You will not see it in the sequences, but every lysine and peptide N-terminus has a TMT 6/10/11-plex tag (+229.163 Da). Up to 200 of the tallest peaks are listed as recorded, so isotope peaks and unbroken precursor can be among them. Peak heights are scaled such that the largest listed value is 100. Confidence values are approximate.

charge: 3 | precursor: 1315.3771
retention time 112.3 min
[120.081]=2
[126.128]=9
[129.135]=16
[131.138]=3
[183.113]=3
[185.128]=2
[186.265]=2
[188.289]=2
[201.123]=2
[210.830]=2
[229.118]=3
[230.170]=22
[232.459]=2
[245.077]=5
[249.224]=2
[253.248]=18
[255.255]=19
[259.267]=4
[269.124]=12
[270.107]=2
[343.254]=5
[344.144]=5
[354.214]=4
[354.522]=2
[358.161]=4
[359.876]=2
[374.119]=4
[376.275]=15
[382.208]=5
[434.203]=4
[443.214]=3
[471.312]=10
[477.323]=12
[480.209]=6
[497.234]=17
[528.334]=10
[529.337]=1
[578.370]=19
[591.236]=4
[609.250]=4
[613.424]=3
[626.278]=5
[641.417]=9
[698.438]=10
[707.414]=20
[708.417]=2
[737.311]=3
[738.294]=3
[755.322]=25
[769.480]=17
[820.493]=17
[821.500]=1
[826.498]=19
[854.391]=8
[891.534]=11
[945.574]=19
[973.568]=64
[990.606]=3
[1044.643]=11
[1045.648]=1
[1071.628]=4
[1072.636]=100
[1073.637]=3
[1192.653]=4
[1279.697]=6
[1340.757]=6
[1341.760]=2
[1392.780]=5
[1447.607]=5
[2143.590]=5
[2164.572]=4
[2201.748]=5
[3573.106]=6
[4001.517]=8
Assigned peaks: 1072.636 b9; 973.568 b8; 230.170 whole tag; 707.414 y4; 578.370 y3; 826.498 b7; 945.574 a8; 820.493 y5; 497.234 int(PGNLD); 769.480 b6; 129.135 tag reporter; 376.275 y1; 269.124 int(PGN); 477.323 y2; 1044.643 a9; 891.534 y6; 698.438 b5; 471.312 b2; 528.334 b3; 126.128 tag reporter; 641.417 b4; 1340.757 b12; 1279.697 y10; 245.077 int(DE); 344.144 int(VDE); 343.254 b1; 626.278 int(PGNLDE); 382.208 int(PGNL); 1392.780 y11; 358.161 int(LDE); 374.119 int(DEE); 1192.653 y9; 354.214 y4 2+; 990.606 y7; 131.138 tag reporter; 613.424 a4; 443.214 int(EVVD); 183.113 int(IS-H2O); 229.118 int(LD); 1073.637 b9 M+1; 120.081 Imm-F; 201.123 int(IS); 708.417 y4 M+1; 185.128 int(IA); 1341.760 b12 M+1; 529.337 b3 M+1; 1045.648 a9 M+1; 821.500 y5 M+1
Sequence: IQGIGAGFVPGNLDEEVVDEVIAISSDVAIETTK
How sure: 0.99
Mods: only the fixed ones
Formula: C169[13C]8H289N39[15N]2O59
Calculated mass: 3943.1083 Da
Precursor mass error: +0.3 ppm
Bonds covered: 20 of 33
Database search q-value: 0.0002
Protein match: Cysteine synthase (KIW84_073094, A0A9D4VMZ2)
Protein's organism: Pisum sativum
Residues the ladder does not order: P10-N12, L13-A23, S26-D27

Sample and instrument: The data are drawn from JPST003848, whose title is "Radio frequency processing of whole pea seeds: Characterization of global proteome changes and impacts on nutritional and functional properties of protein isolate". Source species: Lathyrus oleraceus subsp. oleraceus. Experimental condition: material: seed protein isolate. Digestion of the proteins employed trypsin. Data were collected on Q Exactive.